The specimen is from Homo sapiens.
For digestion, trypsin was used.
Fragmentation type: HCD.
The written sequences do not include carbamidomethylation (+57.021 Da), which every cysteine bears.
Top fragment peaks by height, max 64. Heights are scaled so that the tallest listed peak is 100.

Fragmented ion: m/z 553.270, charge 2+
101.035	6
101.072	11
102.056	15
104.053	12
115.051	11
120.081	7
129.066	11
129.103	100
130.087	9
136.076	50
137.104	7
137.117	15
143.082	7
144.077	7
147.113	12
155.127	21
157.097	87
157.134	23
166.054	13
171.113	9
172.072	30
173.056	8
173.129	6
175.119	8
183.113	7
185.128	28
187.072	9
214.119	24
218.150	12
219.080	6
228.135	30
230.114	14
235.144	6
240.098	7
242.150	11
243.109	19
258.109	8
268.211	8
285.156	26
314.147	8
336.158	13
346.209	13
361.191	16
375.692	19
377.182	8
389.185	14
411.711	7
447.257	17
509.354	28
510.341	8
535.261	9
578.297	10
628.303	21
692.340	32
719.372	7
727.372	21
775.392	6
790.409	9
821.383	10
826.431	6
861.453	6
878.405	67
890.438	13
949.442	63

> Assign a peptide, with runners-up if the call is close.
(carb)-LAGENMTGAAK, probability 0.99

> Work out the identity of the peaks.
147.113: y1, 218.150: y2, 346.209: y4, 447.257: y5, 578.297: y6, 692.340: y7, 821.383: y8, 878.405: y9, 949.442: y10, 157.097: b1, 228.135: b2, 285.156: b3, 130.087: y1-NH3, 129.103: a1, 101.072: internal AG-CO, 129.066: internal AG, 143.082: internal AA, 187.072: internal GE, 230.114: internal TGA, 240.098: internal AGE-H2O, 258.109: internal AGE, 102.056: imm(E), 104.053: imm(M)

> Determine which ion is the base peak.
The peak at m/z 129.103 is a1: the first residue (L), charge 1+, minus CO.

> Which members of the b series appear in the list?
b1, b2 and b3.